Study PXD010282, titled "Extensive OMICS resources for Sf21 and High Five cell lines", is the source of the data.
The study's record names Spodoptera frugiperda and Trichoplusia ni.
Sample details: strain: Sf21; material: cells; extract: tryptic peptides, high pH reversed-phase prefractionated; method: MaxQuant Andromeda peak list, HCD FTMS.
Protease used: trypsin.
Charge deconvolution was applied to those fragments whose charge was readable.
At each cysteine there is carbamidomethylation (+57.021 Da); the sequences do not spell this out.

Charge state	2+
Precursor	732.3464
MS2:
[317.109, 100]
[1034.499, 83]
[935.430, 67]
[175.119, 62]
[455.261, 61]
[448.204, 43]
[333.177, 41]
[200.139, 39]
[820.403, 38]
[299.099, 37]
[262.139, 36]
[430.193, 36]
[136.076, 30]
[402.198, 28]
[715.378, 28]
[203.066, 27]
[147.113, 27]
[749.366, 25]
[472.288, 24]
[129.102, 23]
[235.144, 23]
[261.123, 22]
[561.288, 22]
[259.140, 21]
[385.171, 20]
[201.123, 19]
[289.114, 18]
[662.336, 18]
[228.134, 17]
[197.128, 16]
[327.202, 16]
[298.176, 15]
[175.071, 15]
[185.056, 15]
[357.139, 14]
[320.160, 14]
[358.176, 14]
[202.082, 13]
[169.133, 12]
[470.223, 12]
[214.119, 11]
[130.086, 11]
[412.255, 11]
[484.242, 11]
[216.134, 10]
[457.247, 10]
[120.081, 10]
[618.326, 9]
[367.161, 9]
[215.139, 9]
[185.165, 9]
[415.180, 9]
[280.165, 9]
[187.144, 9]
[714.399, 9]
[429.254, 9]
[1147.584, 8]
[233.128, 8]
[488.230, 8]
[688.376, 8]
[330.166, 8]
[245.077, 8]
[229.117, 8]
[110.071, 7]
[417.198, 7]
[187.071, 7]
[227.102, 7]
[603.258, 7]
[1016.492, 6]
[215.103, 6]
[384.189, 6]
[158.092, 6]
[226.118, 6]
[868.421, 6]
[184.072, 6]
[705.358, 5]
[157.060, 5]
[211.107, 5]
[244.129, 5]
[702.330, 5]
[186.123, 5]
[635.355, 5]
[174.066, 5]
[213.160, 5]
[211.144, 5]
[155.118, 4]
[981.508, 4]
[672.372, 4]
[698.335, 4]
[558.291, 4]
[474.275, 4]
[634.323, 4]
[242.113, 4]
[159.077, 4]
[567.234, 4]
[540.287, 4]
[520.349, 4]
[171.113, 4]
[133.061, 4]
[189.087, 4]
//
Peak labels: 147.113 y1, 262.139 y2, 333.177 y3, 448.204 y4, 561.288 y5, 662.336 y6, 749.366 y7, 820.403 y8, 935.430 y9, 1034.499 y10, 1147.584 y11, 203.066 b2, 317.109 b3, 430.193 b4, 1016.492 b10, 129.102 y1-18, 130.086 y1-17, 244.129 y2-18, 185.056 b2-18, 299.099 b3-18, 175.071 a2, 289.114 a3, 402.198 a4, 159.077 AS internal, 184.072 SN-18 internal, 185.165 IV-28 internal, 187.071 DA internal, 187.144 TL-28 internal, 189.087 ST internal, 197.128 TL-18 internal, 200.139 NI-28 internal, 201.123 LD-28 internal, 202.082 SN internal, 213.160 IV internal, 215.103 VD internal, 215.139 TL internal, 228.134 NI internal, 229.117 LD internal, 327.202 NIV internal, 330.166 TLD internal, 415.180 LDAD internal, 417.198 STLD internal
Leading candidate: DSNIVDASTLDADK
How sure: near certain, 99%
Formula: C59H98N16O27; Monoisotopic mass: 1462.6787 Da; Precursor mass error: -0.3 ppm; Matched intensity: 59%; Backbone bonds with an ion: 12 of 13; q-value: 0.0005; Precursor neutral mass: 1462.678 Da; Order not fixed by the main ion series: D1-S2